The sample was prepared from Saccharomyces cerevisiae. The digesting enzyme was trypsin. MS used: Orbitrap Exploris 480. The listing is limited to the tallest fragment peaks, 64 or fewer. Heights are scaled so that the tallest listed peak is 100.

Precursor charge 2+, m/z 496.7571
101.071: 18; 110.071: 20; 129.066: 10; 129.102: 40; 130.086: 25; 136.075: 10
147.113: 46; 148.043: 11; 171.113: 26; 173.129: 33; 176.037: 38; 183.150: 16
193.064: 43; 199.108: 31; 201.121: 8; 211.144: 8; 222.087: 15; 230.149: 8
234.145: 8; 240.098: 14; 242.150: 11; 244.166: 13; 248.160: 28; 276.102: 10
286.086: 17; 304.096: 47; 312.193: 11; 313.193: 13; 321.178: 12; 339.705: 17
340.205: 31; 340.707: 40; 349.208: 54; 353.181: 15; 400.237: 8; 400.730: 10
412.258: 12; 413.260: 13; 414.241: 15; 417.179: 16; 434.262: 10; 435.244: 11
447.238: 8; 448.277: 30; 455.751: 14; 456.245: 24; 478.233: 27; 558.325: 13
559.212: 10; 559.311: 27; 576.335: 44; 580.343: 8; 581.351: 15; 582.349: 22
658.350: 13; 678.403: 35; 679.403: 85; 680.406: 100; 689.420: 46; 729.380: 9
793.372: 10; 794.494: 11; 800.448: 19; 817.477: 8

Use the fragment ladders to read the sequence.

Precursor record: m/z 496.7571 | charge 2+ | neutral mass 991.500 Da.

y ions, from the C-terminus, starting at water plus a proton (19.018):
y1 147.113: +128.095 = K
y2 248.160: +101.047 = T
y3 349.208: +101.048 = T
y4 448.277: +99.069 = V
y5 576.335: +128.058 = Q
y6 689.420: +113.085 = L/I
y7 817.477: +128.057 = Q
From the end of the y ladder to the whole peptide (MH+): 175.03 = M(+15.99) with the terminal +27.99

b series, N-terminal end first, starting from the mass of a proton (1.007):
b1 176.037: +175.030 = M(+15.99) with the terminal +27.99
b2 304.096: +128.059 = Q
b3 417.179: +113.083 = L/I

For the matched peptide, (+27.99)-M(+15.99)QLQVTTK, the calculated mass is 991.501 Da. The steps do not tell L from I, so the letters chosen there are not shown by the ladders.

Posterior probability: 0.90
Assigned peaks: 147.113 y1 +K; 248.160 y2 +T; 349.208 y3 +T; 448.277 y4 +V; 576.335 y5 +Q; 689.420 y6 +L; 817.477 y7 +Q; 176.037 b1 +(+27.99)-M(+15.99); 304.096 b2 +Q; 417.179 b3 +L; 129.102 y1-H2O; 130.086 y1-NH3; 230.149 y2-H2O; 558.325 y5-H2O; 559.311 y5-NH3; 800.448 y7-NH3; 400.237 y7-H2O(2+); 400.730 y7-NH3(2+); 240.098 b2-CH4SO; 286.086 b2-H2O; 353.181 b3-CH4SO; 148.043 a1; 276.102 a2; 101.071 imm(Q)